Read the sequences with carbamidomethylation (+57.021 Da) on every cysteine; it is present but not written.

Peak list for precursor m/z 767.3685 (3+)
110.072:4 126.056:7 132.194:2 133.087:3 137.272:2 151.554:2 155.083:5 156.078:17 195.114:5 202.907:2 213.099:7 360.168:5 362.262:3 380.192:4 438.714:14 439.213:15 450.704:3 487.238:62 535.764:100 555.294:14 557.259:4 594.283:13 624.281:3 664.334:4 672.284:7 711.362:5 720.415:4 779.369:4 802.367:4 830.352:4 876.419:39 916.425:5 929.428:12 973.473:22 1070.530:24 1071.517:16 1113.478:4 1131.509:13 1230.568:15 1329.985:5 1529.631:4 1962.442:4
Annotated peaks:
* 535.764 = y11^2
* 487.238 = y10^2
* 876.419 = y9
* 1070.530 = y11
* 973.473 = y10
* 156.078 = y1
* 439.213 = PHFG internal
* 1230.568 = b13
* 438.714 = y9^2
* 555.294 = b6
* 594.283 = y5
* 1131.509 = b12
* 213.099 = y2
* 195.114 = PP internal
* 360.168 = y3
* 155.083 = b2
* 664.334 = y14^2
* 557.259 = PGVSTD internal
* 1113.478 = b12-H2O
* 110.072 = Imm-H
* 779.369 = y8
Rank 1: GPFPGVSTDDSAVPPPGGAPHFGH (firm, 99%)
Formula: C104H146N28O32
Mass error: +7.8 ppm
Intensity explained: 79%
Backbone bonds with an ion: 12 of 23
Species: Homo sapiens
Measured neutral mass: 2299.084 Da
Residues whose order the peaks leave open: G1-P2, F3-V6, S7-D10, S11-A12, G17-A19, P20-H21

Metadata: Sample origin: Homo sapiens. Fragmentation was carried out by HCD.